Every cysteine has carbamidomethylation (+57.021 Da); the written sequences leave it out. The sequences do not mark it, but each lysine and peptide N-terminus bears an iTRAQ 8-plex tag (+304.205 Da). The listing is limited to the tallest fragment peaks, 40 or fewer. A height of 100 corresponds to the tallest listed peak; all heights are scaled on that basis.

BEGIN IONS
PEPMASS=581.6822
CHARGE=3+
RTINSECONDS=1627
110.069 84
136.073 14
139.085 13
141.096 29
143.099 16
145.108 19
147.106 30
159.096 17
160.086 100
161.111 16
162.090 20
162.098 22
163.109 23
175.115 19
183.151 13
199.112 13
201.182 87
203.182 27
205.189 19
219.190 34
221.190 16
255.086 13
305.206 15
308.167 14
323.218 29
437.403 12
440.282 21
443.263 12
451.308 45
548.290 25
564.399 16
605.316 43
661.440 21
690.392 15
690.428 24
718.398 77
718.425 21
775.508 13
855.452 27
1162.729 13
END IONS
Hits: {"QDGLHLNPLK": "99%"}
Chemical formula: C64[13C]14H131N21[15N]2O21
Theoretical neutral mass: 1742.0300 Da
Mass error: -3.0 ppm
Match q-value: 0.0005
Protein: Protein CMSS1 (Cmss1, Q9CZT6)
Position in protein: 219-228
Neutral mass: 1742.025 Da
Peaks accounted for: {"110.069": "immonium H", "718.398": "b4", "451.308": "y1", "605.316": "b3", "855.452": "b5", "548.290": "b2", "661.440": "y3", "564.399": "y2", "308.167": "int GLH", "775.508": "y4"}

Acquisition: The sample was obtained from Mus musculus. Conditions of this sample: material: cultured fibroblast cells; time: 24 h treatment; medium: DMEM with 10% fetal bovine serum; mixed in run: normal NIH-3T3 and Ras-transformed NIH-3T3 cells treated with vehicle (DMSO), geldanamycin, PU-H71 or pochoxime A. The proteins were cleaved with trypsin. Spectrometer: TripleTOF 5600.